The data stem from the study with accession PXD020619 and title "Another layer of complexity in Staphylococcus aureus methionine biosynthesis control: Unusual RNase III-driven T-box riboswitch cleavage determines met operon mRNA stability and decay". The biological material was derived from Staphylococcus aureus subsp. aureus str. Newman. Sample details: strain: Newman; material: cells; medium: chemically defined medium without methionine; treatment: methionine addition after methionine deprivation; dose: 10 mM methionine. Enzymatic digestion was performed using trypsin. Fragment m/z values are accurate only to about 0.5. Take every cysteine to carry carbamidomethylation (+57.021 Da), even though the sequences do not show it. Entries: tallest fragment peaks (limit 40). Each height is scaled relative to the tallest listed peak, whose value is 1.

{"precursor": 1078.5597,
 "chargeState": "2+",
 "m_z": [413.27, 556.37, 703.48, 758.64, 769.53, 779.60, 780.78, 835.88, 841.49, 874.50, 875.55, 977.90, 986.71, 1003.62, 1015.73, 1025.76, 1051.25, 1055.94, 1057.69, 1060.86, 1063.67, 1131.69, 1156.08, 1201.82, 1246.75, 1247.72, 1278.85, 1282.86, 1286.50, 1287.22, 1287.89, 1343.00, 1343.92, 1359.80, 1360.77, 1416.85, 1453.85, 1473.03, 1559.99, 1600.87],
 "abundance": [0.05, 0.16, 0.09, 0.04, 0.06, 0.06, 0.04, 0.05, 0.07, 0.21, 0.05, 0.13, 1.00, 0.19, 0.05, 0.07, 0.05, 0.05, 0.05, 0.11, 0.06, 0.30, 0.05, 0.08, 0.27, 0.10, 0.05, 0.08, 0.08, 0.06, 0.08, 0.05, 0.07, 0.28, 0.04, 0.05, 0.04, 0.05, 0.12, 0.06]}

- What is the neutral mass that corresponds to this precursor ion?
  Applying (m/z − 1.00728) × 2 yields 2155.105 Da.

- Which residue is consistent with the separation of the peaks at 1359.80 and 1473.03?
  Gap: 113.23 | Match: leucine or isoleucine (L/I) | Residue mass: 113.08

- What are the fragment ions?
  556.37 y5, 703.48 y6, 769.53 a7, 779.60 b7-H2O, 874.50 y8, 875.55 y8 isotope, 986.71 y17^2+, 1003.62 y9, 1025.76 b9, 1131.69 y10, 1246.75 y11, 1247.72 y11 isotope, 1282.86 b11, 1359.80 y12, 1360.77 y12 isotope, 1453.85 b13, 1473.03 y13, 1559.99 y14, 1600.87 b14

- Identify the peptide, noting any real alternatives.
  ALPWESIIDKEGNFPVQGR, confident

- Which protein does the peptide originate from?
  Uncharacterized protein (NWMN_1354, A0A0H3KCS1), residues 77 to 95.

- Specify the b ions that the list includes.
  b9, b11, b13 and b14.

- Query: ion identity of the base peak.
  m/z: 986.71 | Ion: y17^2+ | Description: the last 17 residues (PWESIIDKEGNFPVQGR), charge 2+